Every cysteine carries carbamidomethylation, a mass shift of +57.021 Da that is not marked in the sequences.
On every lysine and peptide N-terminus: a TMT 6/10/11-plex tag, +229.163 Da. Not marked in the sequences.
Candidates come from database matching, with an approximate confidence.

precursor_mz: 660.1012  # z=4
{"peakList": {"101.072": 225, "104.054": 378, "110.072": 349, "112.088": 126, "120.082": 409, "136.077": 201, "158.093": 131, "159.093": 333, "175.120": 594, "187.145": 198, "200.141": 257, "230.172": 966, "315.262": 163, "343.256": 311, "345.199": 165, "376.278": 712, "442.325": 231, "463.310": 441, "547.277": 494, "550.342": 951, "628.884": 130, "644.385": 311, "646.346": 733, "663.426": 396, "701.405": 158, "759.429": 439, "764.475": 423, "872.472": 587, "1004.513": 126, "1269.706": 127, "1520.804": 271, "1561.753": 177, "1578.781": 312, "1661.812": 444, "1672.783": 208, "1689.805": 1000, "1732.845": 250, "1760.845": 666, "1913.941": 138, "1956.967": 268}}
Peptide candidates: unassigned
Neutral mass: 2636.376 Da

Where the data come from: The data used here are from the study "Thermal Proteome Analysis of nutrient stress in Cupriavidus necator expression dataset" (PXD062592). The sample was prepared from Cupriavidus necator H16. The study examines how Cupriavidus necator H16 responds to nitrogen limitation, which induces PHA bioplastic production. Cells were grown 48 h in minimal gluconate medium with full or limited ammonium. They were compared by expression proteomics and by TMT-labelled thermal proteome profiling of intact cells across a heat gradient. Experimental condition: strain: H16; material: cells. Peptides were generated by digestion with trypsin. These spectra were measured on Q Exactive. Fragment m/z values are singly charged equivalents where a charge could be assigned, and as recorded otherwise.